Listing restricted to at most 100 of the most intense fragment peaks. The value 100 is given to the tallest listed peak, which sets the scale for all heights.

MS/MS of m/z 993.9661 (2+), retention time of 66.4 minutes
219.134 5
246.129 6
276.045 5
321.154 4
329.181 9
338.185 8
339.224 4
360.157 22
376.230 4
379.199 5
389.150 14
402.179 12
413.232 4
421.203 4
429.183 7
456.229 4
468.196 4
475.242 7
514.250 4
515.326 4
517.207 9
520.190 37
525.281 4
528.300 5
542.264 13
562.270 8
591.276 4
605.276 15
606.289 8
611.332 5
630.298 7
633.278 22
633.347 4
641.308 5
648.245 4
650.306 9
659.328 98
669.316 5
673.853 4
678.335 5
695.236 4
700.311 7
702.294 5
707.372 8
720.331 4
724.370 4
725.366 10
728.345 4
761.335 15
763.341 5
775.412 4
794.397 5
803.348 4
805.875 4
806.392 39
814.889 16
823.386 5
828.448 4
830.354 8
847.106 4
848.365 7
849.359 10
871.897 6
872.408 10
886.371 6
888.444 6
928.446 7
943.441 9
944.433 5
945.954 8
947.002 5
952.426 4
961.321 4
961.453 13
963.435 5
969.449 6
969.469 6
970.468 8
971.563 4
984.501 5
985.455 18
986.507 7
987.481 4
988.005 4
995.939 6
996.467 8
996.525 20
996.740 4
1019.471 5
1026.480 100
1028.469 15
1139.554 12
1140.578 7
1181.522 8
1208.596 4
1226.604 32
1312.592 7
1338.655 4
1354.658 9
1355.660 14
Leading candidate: MLDC(cam)IQSIGYFPSHYR
Probability: 0.99
Molecular formula: C89H131N23O25S2 | Monoisotopic mass: 1985.9128 Da | Precursor mass error: +2.4 ppm | Share of listed intensity explained: 61% | Backbone bonds with an ion: 14 of 15 | Order not shown by the fragments: Y15-R16
Peak identities:
1026.480	y8+
659.328	y5+
806.392	y6+
520.190	b4+
1226.604	y10+
360.157	b3+
633.278	b5+
985.455	precursor-NH3++
761.335	b6+
605.276	a5+
1355.660	y11+ M+1
389.150	internal LDC(cam)
961.453	b8+
402.179	internal C(cam)IQ
1139.554	y9+
725.366	y12-H2O++
1354.658	y11+
329.181	internal IQS
943.441	b8-H2O+
517.207	internal DC(cam)IQ
830.354	b7-H2O+
1181.522	b10+
562.270	y4+
338.185	y2+
848.365	b7+
475.242	y3+
928.446	y15++
969.449	y7+
871.897	y14++
669.316	y11-NH3++
641.308	y5-H2O+
944.433	b8-NH3+
952.426	y7-NH3+
321.154	y2-NH3+
805.875	y13-NH3++
1208.596	y10-H2O+

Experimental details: Material from Adineta vaga was analysed. The sample: material: whole animal soluble protein extract. Digestion protease: trypsin. The spectra were recorded on timsTOF Pro.